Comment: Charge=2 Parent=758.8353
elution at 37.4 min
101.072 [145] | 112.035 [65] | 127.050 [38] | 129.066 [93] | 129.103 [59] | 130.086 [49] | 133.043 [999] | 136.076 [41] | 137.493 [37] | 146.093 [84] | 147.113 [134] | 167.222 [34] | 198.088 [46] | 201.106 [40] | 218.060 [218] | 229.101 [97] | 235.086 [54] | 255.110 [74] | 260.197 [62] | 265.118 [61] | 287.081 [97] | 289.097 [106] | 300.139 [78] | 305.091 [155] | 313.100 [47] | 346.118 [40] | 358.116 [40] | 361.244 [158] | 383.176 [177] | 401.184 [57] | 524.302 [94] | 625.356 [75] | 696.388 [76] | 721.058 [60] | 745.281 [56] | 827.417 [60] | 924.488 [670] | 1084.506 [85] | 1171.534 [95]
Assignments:
101.072	a2
129.066	b2
129.103	y1-H2O
130.086	y1-NH3
133.043	immonium C(cam)
136.076	immonium Y
147.113	y1
201.106	int. PM-CO
218.060	int. C[Carbamidomethyl]G
229.101	int. PM
260.197	y2
265.118	int. TY
287.081	int. C[Carbamidomethyl]GS-H2O
289.097	b3
300.139	int. PMA
305.091	int. C[Carbamidomethyl]GS
346.118	b4
361.244	y3
401.184	int. PMAT
524.302	y4
625.356	y5
696.388	y6
827.417	y7
924.488	y8
1084.506	y9
1171.534	y10
Suggested sequence: GAC[Carbamidomethyl]GSC[Carbamidomethyl]PMATYTLK
Match confidence: 99%
Competing matches: none
Modified residues: carbamidomethylation on C3 and carbamidomethylation on C6 | Molecular formula: C62H101N17O21S3 | Monoisotopic mass: 1515.6520 Da | Precursor mass error: +2.7 ppm | Cleavages seen: 12 of 13 | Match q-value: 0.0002

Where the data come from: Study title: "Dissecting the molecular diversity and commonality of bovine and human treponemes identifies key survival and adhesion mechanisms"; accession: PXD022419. Recorded for this sample: organism: Treponema pedis; material: cell pellet. Protease for the digest: trypsin. Mass spectrometer used: Q Exactive.